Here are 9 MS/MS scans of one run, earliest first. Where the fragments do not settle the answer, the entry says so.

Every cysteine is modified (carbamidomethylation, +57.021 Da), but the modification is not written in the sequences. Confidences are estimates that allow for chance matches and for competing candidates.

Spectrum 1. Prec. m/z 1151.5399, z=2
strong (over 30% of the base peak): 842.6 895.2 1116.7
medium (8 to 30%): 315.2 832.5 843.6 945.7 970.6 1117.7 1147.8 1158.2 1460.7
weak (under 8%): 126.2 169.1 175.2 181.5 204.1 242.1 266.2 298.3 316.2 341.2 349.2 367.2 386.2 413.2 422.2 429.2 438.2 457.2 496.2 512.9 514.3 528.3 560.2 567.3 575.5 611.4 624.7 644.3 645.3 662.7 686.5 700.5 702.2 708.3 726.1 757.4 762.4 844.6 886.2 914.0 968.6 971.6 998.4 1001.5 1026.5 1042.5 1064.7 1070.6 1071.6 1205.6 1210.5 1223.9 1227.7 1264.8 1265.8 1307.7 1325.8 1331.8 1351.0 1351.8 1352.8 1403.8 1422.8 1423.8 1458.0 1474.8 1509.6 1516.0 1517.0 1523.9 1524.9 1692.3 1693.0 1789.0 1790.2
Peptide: [Delta:H(2)C(2)]-AAEDTPPATASSDSSSTTAAAAPAK
Posterior probability: 80%
Peak identities:
315.2	y3
386.2	y4
528.3	y6
700.5	y8
1264.8	y14
1351.8	y15
1422.8	y16
1523.9	y17
1789.0	y20
895.2	y20^2
945.7	y21^2
169.1	b2
413.2	b4
514.3	b5
611.4	b6
708.3	b7
496.2	b5-H2O
1352.8	y15 isotope
1423.8	y16 isotope
1524.9	y17 isotope

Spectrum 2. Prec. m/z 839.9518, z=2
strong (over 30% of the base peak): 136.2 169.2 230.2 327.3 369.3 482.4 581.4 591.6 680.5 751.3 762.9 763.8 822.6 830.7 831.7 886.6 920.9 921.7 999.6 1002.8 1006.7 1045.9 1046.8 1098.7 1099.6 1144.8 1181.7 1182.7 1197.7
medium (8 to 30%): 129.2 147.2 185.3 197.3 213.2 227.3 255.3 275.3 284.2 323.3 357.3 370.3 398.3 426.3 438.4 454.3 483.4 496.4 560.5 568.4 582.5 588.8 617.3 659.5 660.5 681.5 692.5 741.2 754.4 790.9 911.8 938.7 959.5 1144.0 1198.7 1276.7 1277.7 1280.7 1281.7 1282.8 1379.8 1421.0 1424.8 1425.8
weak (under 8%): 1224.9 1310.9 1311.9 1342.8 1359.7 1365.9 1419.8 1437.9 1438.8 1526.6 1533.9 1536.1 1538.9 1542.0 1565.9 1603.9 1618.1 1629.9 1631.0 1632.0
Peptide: [Delta:H(2)C(2)]-VENIVVIGHSACGGIK
Posterior probability: 90%
Peak identities:
147.2	y1
692.5	y7
886.6	y9
999.6	y10
1098.7	y11
1197.7	y12
1310.9	y13
1424.8	y14
255.3	b2
369.3	b3
482.4	b4
581.4	b5
680.5	b6
1419.8	b14
129.2	y1-H2O
357.3	y4-NH3
1536.1	y15-H2O
227.3	a2
454.3	a4
830.7	precursor-H2O^2
370.3	b3 isotope
483.4	b4 isotope
582.5	b5 isotope
681.5	b6 isotope
1099.6	y11 isotope
1198.7	y12 isotope
1311.9	y13 isotope
1425.8	y14 isotope

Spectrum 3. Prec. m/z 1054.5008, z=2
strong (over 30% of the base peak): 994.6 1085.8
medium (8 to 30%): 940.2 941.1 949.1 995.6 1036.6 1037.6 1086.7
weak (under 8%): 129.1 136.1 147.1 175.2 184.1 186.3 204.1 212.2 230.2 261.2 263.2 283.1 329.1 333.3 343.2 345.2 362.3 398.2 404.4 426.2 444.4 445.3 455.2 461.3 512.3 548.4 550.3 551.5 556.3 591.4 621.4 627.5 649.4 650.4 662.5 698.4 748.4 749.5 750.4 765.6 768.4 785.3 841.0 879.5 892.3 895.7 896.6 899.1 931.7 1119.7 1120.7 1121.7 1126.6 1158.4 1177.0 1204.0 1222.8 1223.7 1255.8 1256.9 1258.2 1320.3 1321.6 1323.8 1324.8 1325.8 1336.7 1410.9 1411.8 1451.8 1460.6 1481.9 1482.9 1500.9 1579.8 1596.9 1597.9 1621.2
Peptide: NN[Deamidated]PNADASTQQAFVTSVTNK
Posterior probability: 50%
Other candidates: N[Deamidated]NPNADASTQQAFVTSVTNK (confidence 35%); NNPN[Deamidated]ADASTQQAFVTSVTNK (confidence 10%)
Peak identities under the best match:
147.1	y1
261.2	y2
362.3	y3
461.3	y4
548.4	y5
649.4	y6
748.4	y7
895.7	y8
1222.8	y11
1323.8	y12
662.5	y12^2
1410.9	y13
940.2	y18^2
230.2	b2
512.3	b5
698.4	b7
785.3	b8
129.1	y1-H2O
345.2	y3-NH3
444.4	y4-NH3
212.2	b2-H2O
768.4	b8-NH3
650.4	y6 isotope
1223.7	y11 isotope
1324.8	y12 isotope
1411.8	y13 isotope

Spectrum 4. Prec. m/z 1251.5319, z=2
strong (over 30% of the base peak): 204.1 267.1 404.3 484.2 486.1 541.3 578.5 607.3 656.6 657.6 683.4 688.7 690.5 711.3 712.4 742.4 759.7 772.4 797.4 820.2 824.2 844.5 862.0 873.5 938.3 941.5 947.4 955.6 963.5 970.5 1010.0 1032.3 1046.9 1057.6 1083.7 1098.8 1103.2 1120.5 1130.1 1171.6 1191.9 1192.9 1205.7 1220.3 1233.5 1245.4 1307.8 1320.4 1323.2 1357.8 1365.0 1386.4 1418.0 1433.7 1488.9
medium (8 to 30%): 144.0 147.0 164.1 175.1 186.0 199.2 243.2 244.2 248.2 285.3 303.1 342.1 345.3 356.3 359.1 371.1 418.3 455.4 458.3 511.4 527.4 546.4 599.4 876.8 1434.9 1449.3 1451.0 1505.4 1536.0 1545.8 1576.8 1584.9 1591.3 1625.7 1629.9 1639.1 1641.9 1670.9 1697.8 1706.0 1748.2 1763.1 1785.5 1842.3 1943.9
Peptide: [Acetyl]-LEAQGNSTGGTSWDDGSDYDGVTK
Posterior probability: 40%
Peak identities:
147.0	y1
248.2	y2
404.3	y4
797.4	y7
941.5	y9
1171.6	y11
1357.8	y12
1545.8	y14
1010.0	y20^2
285.3	b2
356.3	b3
484.2	b4
541.3	b5
742.4	b7
1706.0	b17
1641.9	y16-H2O
1943.9	y19-H2O
267.1	b2-H2O

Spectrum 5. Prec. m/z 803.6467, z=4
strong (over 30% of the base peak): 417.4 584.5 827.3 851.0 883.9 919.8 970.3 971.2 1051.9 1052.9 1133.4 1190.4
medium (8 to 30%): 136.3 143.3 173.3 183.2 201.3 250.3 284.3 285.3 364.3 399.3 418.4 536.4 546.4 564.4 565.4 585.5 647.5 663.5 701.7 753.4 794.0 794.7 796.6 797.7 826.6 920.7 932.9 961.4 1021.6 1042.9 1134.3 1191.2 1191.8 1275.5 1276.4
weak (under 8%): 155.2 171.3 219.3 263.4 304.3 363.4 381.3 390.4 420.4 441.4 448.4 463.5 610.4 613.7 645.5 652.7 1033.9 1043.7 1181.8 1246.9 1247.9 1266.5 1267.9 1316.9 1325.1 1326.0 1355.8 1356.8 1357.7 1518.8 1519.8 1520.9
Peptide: [Acetyl]-ASTDFVGLNYYTSVFSNHLEKPDPSKPR
Posterior probability: 80%
Peak identities:
584.5	y5
796.6	y7
652.7	y11^2
753.4	y13^2
826.6	y14^2
919.8	y16^2
613.7	y16^3
970.3	y17^2
1051.9	y18^2
701.7	y18^3
1133.4	y19^2
1190.4	y20^2
794.0	y20^3
1246.9	y21^2
1275.5	y22^2
1325.1	y23^2
883.9	y23^3
932.9	y24^3
1033.9	y27^3
201.3	b2
417.4	b4
564.4	b5
663.5	b6
1042.9	y18-H2O^2
183.2	b2-H2O
284.3	b3-H2O
546.4	b5-H2O
645.5	b6-H2O
173.3	a2
536.4	a5
136.3	imm(Y)
418.4	b4 isotope
565.4	b5 isotope
585.5	y5 isotope

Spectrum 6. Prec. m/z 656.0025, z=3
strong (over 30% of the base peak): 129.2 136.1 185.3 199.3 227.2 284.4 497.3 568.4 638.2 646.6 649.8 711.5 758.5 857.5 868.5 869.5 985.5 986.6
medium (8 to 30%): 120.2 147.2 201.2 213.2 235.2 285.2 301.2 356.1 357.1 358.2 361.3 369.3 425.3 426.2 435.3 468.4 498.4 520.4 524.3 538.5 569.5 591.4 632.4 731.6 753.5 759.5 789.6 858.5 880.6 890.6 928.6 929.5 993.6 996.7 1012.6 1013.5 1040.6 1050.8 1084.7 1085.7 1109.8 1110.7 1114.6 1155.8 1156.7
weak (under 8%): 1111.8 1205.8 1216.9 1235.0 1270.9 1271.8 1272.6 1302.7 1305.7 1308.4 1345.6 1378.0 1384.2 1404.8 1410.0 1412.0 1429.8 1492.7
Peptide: [Delta:H(2)C(2)]-VSVGQAQDGIGAVSFVYDK
Posterior probability: 90%
Peak identities:
147.2	y1
425.3	y3
524.3	y4
758.5	y6
857.5	y7
928.6	y8
985.5	y9
1270.9	y12
213.2	b2
369.3	b4
497.3	b5
568.4	b6
868.5	b9
1109.8	b12
129.2	y1-H2O
185.3	a2
120.2	imm(F)
136.1	imm(Y)
759.5	y6 isotope
858.5	y7 isotope
986.6	y9 isotope
1271.8	y12 isotope

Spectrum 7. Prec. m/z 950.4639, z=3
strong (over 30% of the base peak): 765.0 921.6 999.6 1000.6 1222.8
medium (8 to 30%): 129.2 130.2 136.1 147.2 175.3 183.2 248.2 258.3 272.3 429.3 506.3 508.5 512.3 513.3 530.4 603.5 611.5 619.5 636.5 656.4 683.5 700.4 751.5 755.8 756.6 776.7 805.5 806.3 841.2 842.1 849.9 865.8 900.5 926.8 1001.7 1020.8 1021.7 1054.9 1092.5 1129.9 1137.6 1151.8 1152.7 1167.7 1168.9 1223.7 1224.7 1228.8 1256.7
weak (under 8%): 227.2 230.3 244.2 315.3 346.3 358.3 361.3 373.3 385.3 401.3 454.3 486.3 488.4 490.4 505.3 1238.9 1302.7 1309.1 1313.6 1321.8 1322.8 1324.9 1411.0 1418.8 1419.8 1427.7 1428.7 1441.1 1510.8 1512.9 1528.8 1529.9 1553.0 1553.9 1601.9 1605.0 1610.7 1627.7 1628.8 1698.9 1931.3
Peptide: unidentified

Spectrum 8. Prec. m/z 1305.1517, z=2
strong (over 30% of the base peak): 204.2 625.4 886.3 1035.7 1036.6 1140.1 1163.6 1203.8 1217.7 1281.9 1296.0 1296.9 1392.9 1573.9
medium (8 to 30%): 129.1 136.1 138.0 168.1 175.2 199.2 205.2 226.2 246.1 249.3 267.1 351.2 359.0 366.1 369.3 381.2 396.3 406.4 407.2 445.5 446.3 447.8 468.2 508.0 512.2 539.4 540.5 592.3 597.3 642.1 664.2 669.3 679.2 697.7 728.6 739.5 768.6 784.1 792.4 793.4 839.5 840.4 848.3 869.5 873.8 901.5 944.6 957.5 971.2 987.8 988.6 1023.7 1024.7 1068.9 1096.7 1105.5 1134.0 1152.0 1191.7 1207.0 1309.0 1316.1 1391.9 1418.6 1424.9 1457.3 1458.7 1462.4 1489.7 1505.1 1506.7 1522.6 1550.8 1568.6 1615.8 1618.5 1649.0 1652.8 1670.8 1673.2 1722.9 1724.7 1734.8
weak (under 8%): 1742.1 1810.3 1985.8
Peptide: EHNMLGGFAFIGEGIPVATGAAFSSK with an M+1 precursor
Posterior probability: 99%
Peak identities:
468.2	y4
539.4	y5
768.6	y8
839.5	y9
1035.7	y11
1391.9	y15
1722.9	y18
267.1	b2
381.2	b3
512.2	b4
625.4	b5
739.5	b7
886.3	b8
957.5	b9
1217.7	b11
1573.9	b15
1670.8	b16
129.1	y1-H2O
869.5	b8-NH3
1652.8	b16-H2O
597.3	a5
1742.1	a17
1296.0	precursor-H2O^2
540.5	y5 isotope
840.4	y9 isotope
1036.6	y11 isotope

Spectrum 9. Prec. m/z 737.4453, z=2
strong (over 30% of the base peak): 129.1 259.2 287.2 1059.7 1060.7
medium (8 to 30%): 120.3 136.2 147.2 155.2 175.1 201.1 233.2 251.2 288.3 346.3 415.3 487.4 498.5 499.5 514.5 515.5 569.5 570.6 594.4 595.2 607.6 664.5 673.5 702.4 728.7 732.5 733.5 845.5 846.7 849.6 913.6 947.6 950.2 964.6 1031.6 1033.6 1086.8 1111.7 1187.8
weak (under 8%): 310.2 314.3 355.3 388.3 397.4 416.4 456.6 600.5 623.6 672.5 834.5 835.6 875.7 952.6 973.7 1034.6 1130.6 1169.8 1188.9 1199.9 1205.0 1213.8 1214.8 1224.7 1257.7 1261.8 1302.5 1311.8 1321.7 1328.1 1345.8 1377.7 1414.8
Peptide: [Delta:H(2)C(2)]-FLKPSVAGFLLQK
Posterior probability: 35%
Peak identities:
147.2	y1
388.3	y3
875.7	y8
1059.7	y10
1187.8	y11
594.4	y11^2
287.2	b2
415.3	b3
973.7	b9
487.4	b9^2
1086.8	b10
1199.9	b11
600.5	b11^2
664.5	b12^2
129.1	y1-H2O
1169.8	y11-H2O
397.4	b3-H2O
259.2	a2
728.7	precursor-H2O^2
120.3	imm(F)
416.4	b3 isotope
1060.7	y10 isotope
1188.9	y11 isotope

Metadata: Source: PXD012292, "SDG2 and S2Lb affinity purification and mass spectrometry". Sampled organism(s): Arabidopsis thaliana. Affinity purification-mass spectrometry was used to identify proteins interacting with the Arabidopsis histone H3K4 methyltransferase SDG2 and the COMPASS-like subunit S2Lb. Immunoprecipitates from myc-SDG2 and S2Lb-GFP expressing seedlings were compared with wild-type seedling controls across biological replicates. Peptides were produced with trypsin as the protease. Mass spectrometer used: Orbitrap Fusion. Fragment tolerance: 0.5 m/z.